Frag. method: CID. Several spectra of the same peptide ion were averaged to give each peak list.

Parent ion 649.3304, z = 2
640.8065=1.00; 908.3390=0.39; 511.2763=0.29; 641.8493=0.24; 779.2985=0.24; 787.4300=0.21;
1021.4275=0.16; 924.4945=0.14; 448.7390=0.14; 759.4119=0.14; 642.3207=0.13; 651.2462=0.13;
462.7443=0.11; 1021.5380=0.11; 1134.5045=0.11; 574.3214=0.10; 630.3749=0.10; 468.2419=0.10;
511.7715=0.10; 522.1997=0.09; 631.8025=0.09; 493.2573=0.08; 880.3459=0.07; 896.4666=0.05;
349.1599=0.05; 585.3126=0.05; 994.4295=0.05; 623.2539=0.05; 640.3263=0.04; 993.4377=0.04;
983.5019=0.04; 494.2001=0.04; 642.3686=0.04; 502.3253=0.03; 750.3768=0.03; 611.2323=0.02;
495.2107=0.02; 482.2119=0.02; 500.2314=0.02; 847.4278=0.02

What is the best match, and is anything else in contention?
1. QWSHEQELIK (prob. 99%)

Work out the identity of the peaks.
y7²⁺ (448.7390) | int EQEL (500.2314) | y4 (502.3253) | b4-NH3 (522.1997) | y5 (630.3749) | parent-H2O²⁺ (640.3263) | parent-NH3²⁺ (640.8065) | b5-NH3 (651.2462) | y6 (759.4119) | b6-NH3 (779.2985) | y7 (896.4666) | b7-NH3 (908.3390) | y8 (983.5019) | b8-NH3 (1021.4275) | b9-NH3 (1134.5045)